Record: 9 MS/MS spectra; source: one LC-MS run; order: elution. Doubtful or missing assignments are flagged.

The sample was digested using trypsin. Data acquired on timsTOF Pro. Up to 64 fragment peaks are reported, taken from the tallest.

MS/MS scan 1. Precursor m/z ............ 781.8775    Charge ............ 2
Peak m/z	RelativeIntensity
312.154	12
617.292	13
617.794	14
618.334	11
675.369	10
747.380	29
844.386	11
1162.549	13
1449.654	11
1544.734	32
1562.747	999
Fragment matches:
y5	618.334
y6	747.380
y11	1162.549
y12++	617.292
y14	1449.654
y7-H2O	844.386
b3-H2O	312.154
parent	1562.747
y12++ 13C	617.794
Peptide matches:
* LSEASAAADESERAR, fairly high

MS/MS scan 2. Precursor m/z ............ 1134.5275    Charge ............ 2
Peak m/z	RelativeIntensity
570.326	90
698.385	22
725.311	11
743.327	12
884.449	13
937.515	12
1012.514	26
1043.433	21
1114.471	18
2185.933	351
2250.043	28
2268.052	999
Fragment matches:
y6	570.326
y8	698.385
y10	884.449
y12	1012.514
b12	1043.433
b13	1114.471
parent	2268.052
Peptide matches:
* EEAAAAAGGEGEAAAAGGEGAPAGPTK, low

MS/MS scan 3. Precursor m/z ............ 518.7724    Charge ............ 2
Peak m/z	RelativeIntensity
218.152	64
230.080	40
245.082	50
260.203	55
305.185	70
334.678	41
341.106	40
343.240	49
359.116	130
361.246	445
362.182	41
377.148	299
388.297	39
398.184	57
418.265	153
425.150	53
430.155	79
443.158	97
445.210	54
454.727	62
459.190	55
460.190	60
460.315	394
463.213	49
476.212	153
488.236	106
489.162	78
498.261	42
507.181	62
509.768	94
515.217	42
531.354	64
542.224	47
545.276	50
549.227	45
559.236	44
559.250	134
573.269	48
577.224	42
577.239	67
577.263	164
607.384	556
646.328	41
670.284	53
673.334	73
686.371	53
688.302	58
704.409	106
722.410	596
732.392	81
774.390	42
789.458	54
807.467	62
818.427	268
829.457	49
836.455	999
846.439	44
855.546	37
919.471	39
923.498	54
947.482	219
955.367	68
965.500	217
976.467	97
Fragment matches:
y2	218.152
y3	305.185
y4	418.265
y5	531.354
y7	807.467
b2	230.080
b3	359.116
y7-H2O	789.458
b3-H2O	341.106
b4-NH3	489.162
parent-H2O++	509.768
Peptide matches:
* NDEFIISAK, fairly high
Protein: T-complex protein 1 subunit theta, putative (PBANKA_0310900, A0A509AF03)
Species: Plasmodium berghei

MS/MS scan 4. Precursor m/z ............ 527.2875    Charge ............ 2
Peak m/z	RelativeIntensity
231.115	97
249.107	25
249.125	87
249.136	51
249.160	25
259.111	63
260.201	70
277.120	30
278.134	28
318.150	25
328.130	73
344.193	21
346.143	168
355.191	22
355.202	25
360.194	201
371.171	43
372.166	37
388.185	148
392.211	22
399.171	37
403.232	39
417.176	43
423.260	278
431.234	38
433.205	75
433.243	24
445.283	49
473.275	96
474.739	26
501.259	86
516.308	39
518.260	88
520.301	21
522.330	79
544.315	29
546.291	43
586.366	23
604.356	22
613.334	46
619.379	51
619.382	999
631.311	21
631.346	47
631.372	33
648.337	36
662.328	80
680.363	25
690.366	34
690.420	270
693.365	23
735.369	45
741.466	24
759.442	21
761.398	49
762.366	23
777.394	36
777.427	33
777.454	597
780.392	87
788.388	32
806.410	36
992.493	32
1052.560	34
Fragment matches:
y3	423.260
y4	522.330
y5	619.382
y6	690.420
y7	777.454
b2	277.120
b6	631.311
y7-H2O	759.442
b2-H2O	259.111
b3-H2O	346.143
b4-H2O	417.176
a2	249.125
internal SAPV	355.202
internal PVY	360.194
internal PVYI	473.275
Peptide matches:
* EFSAPVYIK, high
Protein: M1-family alanyl aminopeptidase, putative (PBANKA_1410300, A0A509ATR4)
Species: Plasmodium berghei

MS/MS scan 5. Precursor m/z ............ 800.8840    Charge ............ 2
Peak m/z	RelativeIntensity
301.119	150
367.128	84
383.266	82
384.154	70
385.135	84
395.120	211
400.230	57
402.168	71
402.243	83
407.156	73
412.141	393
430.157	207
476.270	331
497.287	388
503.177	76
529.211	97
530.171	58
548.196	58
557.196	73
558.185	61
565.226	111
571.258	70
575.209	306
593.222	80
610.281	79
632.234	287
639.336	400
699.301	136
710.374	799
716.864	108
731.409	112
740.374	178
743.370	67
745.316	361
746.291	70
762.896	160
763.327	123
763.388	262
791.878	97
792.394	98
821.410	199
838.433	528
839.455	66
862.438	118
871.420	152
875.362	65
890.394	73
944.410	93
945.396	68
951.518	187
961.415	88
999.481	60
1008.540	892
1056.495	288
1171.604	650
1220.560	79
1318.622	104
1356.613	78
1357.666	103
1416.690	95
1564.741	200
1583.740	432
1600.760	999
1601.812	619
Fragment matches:
y4	476.270
y5	639.336
y6	710.374
y7	838.433
y8	951.518
y9	1008.540
y10	1171.604
y12	1357.666
b4	430.157
b5	593.222
b7	763.327
y7-NH3	821.410
b5-H2O	575.209
b6-H2O	632.234
b7-H2O	745.316
b9-H2O	944.410
b9-NH3	945.396
a5	565.226
parent-H2O++	791.878
parent	1600.760
internal GEYG	407.156
Peptide matches:
* ENGEYGLQAYTEVK, high
Looks chimeric with: VALVYGQMNEPPGAR (2+, m/z 801.41): b4 383.266, y4 400.230, y5 497.287, b7 731.409, y7 740.374, y10 1056.495, y12 1318.622

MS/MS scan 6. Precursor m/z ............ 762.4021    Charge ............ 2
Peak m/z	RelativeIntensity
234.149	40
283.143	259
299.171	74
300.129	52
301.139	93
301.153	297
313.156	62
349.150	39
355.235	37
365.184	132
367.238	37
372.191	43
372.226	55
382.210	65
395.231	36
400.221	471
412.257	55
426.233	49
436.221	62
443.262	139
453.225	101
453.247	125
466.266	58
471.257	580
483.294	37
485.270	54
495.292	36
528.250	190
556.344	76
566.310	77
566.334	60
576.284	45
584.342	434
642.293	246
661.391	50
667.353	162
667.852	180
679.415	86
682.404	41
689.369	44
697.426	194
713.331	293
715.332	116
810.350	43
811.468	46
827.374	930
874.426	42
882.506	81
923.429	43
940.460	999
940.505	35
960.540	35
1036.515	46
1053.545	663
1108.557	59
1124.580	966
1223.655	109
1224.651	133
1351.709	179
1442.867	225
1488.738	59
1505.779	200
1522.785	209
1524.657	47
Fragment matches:
y2	234.149
y3	365.184
y4	528.250
y5	642.293
y6	713.331
y7	827.374
y8	940.460
y9	1053.545
y10	1124.580
y11	1223.655
y12	1351.709
b3	301.153
b4	400.221
b5	471.257
b6	584.342
b7	697.426
b8	811.468
b9	882.506
y7-NH3	810.350
y8-NH3	923.429
y9-NH3	1036.515
y12-H2O++	667.353
b3-H2O	283.143
b4-H2O	382.210
b5-H2O	453.247
b6-H2O	566.334
b7-H2O	679.415
a4	372.226
a5	443.262
a6	556.344
internal QVA	299.171
internal NAN	300.129
internal ANY	349.150
internal QVAI	412.257
y12-H2O++ 13C	667.852
y11 13C	1224.651
Peptide matches:
* ATQVAILNANYMSK, high

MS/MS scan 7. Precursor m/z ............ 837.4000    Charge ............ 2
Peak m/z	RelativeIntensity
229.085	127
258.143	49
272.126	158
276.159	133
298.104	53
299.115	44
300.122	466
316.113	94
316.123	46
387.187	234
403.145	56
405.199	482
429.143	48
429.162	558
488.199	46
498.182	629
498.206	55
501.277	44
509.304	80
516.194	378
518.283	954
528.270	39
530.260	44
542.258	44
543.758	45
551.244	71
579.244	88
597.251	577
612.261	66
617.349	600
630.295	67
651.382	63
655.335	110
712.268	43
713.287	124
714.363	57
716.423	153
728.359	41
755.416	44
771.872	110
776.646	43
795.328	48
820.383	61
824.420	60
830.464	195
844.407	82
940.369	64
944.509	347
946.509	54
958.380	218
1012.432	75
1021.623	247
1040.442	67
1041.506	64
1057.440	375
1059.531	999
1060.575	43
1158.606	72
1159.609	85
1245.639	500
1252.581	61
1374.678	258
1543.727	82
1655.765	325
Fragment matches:
y2	276.159
y3	405.199
y4	518.283
y5	617.349
y6	716.423
y7	830.464
y8	944.509
y9	1059.531
y10	1158.606
y11	1245.639
y12	1374.678
b2	229.085
b3	300.122
b4	429.162
b5	516.194
b9	958.380
b10	1057.440
y2-H2O	258.143
y3-H2O	387.187
y9-H2O	1041.506
y13-H2O++	714.363
y14-NH3	1543.727
y14-H2O++	771.872
b5-H2O	498.182
b6-H2O	597.251
b7-H2O	712.268
b9-H2O	940.369
b12-NH3	1252.581
a3	272.126
a5	488.199
internal DAE-H2O	298.104
internal DAE	316.113
internal DAES	403.145
y10 13C	1159.609
Peptide matches:
* [Acetyl]-ADAESVDNNVVIEEK, high
Protein: 40S ribosomal protein S12 (PBANKA_0405400, A0A509AG75)
Species: Plasmodium berghei

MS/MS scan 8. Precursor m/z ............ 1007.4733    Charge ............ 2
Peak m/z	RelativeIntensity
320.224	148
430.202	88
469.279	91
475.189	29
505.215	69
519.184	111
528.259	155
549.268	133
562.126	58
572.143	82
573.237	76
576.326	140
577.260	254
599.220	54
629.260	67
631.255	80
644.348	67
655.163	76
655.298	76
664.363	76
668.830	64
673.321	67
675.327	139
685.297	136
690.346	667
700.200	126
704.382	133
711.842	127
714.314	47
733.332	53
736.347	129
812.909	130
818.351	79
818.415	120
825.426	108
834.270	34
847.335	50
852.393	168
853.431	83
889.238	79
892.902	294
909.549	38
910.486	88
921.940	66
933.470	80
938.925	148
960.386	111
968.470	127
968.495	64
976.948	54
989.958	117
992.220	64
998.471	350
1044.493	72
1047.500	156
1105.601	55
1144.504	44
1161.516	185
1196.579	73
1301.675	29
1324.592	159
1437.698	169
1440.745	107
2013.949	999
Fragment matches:
y5	576.326
y6	704.382
y7	818.415
y9	1047.500
y10	1161.516
y11	1324.592
y12	1437.698
b5	577.260
b6	690.346
y10-NH3	1144.504
b6-NH3	673.321
a5	549.268
parent-H2O++	998.471
Peptide matches:
* NVTDFIYNDNNQVC[Carbamidomethyl]GIK, fairly high
Protein: Rab GDP dissociation inhibitor (PBANKA_1456200, A0A509AST9)
Species: Plasmodium berghei

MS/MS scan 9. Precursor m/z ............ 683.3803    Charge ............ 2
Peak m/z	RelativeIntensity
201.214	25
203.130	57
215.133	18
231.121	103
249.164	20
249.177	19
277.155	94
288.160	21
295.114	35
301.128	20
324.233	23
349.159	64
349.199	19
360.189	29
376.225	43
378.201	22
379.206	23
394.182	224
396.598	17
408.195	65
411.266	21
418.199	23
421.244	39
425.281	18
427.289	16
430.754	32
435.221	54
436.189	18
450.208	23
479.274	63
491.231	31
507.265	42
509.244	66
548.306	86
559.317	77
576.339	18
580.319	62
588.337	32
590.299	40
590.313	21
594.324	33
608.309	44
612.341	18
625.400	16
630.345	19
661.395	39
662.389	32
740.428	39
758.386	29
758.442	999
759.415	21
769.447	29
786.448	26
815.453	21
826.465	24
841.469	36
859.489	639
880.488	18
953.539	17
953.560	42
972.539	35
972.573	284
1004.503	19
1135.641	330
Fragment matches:
y4	435.221
y5	548.306
y6	661.395
y7	758.442
y8	859.489
y9	972.573
y10	1135.641
b3	394.182
b4	507.265
b5	608.309
y4-NH3	418.199
y7-H2O	740.428
y8-H2O++	421.244
y10-H2O++	559.317
b5-H2O	590.299
a4	479.274
a5	580.319
internal YL	277.155
internal MY	295.114
internal YLT	378.201
internal MYL	408.195
internal MYLT	509.244
internal PLLSSN	612.341
Peptide matches:
* VMYLTPLLSSNK, high